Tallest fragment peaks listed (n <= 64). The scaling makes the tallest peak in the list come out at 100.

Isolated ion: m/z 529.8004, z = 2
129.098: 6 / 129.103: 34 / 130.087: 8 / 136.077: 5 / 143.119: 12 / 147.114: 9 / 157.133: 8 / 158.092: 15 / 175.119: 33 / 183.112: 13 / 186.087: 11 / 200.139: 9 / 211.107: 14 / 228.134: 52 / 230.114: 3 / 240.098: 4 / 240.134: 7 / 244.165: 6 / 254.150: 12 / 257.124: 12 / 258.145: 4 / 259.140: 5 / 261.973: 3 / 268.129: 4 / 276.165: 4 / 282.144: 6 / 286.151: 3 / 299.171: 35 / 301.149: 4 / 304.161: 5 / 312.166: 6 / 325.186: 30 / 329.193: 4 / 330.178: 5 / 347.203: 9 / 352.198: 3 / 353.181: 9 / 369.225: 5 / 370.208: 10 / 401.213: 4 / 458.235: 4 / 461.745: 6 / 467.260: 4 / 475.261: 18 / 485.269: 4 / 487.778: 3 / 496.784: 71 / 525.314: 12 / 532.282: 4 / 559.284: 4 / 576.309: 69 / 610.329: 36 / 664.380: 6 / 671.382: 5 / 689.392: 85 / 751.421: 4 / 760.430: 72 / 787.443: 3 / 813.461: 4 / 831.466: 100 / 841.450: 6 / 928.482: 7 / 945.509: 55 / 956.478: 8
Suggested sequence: INAALTQATR
Assignment confidence: very high
Molecular formula: C44H79N15O15
Bond coverage: 9 of 9
Precursor neutral mass: 1057.586 Da
Residues whose order the peaks leave open: none
Peak annotations:
| m/z | ion |
|---|---|
| 175.119 | y1 |
| 276.165 | y2 |
| 347.203 | y3 |
| 475.261 | y4 |
| 576.309 | y5 |
| 689.392 | y6 |
| 760.430 | y7 |
| 831.466 | y8 |
| 945.509 | y9 |
| 228.134 | b2 |
| 299.171 | b3 |
| 370.208 | b4 |
| 158.092 | y1-NH3 |
| 259.140 | y2-NH3 |
| 329.193 | y3-H2O |
| 330.178 | y3-NH3 |
| 458.235 | y4-NH3 |
| 559.284 | y5-NH3 |
| 671.382 | y6-H2O |
| 813.461 | y8-H2O |
| 928.482 | y9-NH3 |
| 211.107 | b2-NH3 |
| 282.144 | b3-NH3 |
| 352.198 | b4-H2O |
| 353.181 | b4-NH3 |
| 200.139 | a2 |
| 186.087 | int NA |
| 230.114 | int TQ |
| 257.124 | int NAA |
| 301.149 | int TQA |

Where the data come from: Sampled organism(s): Homo sapiens. Sample details: clinical group: histologically normal; time: fetal; material: gut; extract: basic reversed-phase peptide fractionation; method: basic reversed-phase fractionation, LTQ Orbitrap Elite; fraction: 07. Fragmentation was carried out by HCD.